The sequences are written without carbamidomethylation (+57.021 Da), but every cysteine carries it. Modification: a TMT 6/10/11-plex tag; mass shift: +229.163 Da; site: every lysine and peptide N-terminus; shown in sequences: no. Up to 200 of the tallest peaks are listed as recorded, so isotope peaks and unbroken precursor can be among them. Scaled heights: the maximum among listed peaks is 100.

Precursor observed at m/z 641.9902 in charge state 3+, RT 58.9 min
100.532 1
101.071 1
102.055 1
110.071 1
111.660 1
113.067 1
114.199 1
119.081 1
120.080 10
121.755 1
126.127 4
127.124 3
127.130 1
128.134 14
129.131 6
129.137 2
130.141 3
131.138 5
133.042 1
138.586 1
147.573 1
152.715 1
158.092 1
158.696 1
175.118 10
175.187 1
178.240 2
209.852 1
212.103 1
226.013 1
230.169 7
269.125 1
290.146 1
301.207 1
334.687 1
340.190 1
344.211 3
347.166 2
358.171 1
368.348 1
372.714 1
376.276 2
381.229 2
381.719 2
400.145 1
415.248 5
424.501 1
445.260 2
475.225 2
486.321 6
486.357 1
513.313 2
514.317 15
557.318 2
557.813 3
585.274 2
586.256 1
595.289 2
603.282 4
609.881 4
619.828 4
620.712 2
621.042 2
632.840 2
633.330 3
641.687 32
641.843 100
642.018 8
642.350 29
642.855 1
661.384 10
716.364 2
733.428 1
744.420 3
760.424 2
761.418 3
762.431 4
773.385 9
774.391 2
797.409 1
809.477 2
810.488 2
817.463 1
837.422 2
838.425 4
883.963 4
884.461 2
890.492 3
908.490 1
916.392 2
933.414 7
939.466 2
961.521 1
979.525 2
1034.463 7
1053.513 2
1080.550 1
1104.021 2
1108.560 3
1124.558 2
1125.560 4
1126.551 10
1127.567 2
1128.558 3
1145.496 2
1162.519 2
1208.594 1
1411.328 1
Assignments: y1 +R = 175.12, y2 +D = 290.15, y3 +G = 347.17, y4 +Q = 475.23, y5 +Q = 603.28, y6 +L = 716.36, y7 +G = 773.39, y8 +C = 933.41, y9 +T = 1034.46, y10 +Q = 1162.52, b1 +A = 301.21, b2 +N = 415.25, b3 +V = 514.32, b4 +F = 661.38, b5 +T = 762.43, b6 +Q = 890.49, b9 +TCG = 1208.59, y1-NH3 = 158.09, y5-H2O = 585.27, y5-NH3 = 586.26, y8-NH3 = 916.39, y10-NH3 = 1145.50, b5-H2O = 744.42, a3 = 486.32, immonium Q = 101.07, immonium F = 120.08, immonium C(cam) = 133.04, tag ion = 230.17, reporter ion = 126.13, reporter ion = 127.12, reporter ion = 127.13, reporter ion = 128.13, reporter ion = 129.13, reporter ion = 129.14, reporter ion = 130.14, reporter ion = 131.14, y7 isotope = 774.39
Peptide call: ANVFTQTCGLQQGDR
Conf.: 0.99
Modifications: only the fixed ones; Monoisotopic mass: 1922.9471 Da; Bond coverage: 14 of 14; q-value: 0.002; Protein: medium-chain acyl-CoA ligase (ACSM1, A0ABI7Z394); Protein positions: 99-113; Species: Felis catus; Peptide ends: one end was not made by the enzyme

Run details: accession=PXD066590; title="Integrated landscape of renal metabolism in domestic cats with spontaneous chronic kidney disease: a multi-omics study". Material from Felis catus was analysed. Recorded for this sample: material: kidney medulla. The protease used was trypsin. The mass spectrometer was Orbitrap Fusion Lumos.